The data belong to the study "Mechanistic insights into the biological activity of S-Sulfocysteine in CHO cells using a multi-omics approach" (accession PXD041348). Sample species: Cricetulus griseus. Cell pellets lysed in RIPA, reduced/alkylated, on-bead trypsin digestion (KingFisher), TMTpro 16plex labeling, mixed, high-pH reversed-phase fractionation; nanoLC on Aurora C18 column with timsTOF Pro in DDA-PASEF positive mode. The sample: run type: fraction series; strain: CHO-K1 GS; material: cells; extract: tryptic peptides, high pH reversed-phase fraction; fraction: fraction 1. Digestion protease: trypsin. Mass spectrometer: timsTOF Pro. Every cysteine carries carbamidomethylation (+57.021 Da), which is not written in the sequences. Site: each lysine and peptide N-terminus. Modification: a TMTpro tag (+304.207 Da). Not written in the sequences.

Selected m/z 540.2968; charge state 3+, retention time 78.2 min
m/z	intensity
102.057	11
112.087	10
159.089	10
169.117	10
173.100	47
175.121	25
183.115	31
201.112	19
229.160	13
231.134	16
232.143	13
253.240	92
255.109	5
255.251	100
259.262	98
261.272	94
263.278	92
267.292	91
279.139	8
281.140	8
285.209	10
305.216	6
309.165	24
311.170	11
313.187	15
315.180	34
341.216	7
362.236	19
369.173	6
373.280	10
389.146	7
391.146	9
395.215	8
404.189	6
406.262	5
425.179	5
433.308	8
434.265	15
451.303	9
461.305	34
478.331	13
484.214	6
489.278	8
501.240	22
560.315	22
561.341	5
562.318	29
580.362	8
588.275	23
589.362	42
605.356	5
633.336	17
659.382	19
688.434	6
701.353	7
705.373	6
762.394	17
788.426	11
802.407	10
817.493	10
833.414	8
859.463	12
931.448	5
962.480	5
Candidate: GVQVETISPGDGR, very high, 99%
Mods: only the fixed ones
Elemental formula: C62[13C]7H116N18[15N]2O24
Backbone bonds with an ion: 11 of 12
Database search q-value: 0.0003
From protein: peptidylprolyl isomerase (Fkbp1a, A0A3L7HEZ0)
Position in protein: 2-14
Species: Cricetulus griseus
Precursor neutral mass: 1617.869 Da
Residues whose order the peaks leave open: G10-D11
Assignments:
102.057	11	?
112.087	10	imm R-NH3
159.089	10	?
169.117	10	?
173.100	47	?
175.121	25	y(1)
183.115	31	?
201.112	19	?
229.160	13	?
231.134	16	?
232.143	13	y(2)
253.240	92	?
255.109	5	?
255.251	100	?
259.262	98	?
261.272	94	?
263.278	92	?
267.292	91	?
279.139	8	?
281.140	8	?
285.209	10	?
305.216	6	intact tag
309.165	24	?
311.170	11	?
313.187	15	?
315.180	34	?
341.216	7	?
362.236	19	b(1)
369.173	6	?
373.280	10	?
389.146	7	?
391.146	9	?
395.215	8	?
404.189	6	y(4)
406.262	5	?
425.179	5	?
433.308	8	a(2)
434.265	15	?
451.303	9	?
461.305	34	b(2)
478.331	13	?
484.214	6	y(5)-NH3
489.278	8	?
501.240	22	y(5)
560.315	22	?
561.341	5	?
562.318	29	?
580.362	8	?
588.275	23	y(6)
589.362	42	b(3)
605.356	5	?
633.336	17	?
659.382	19	?
688.434	6	b(4)
701.353	7	y(7)
705.373	6	?
762.394	17	?
788.426	11	?
802.407	10	y(8)
817.493	10	?
833.414	8	?
859.463	12	?
931.448	5	y(9)
962.480	5	?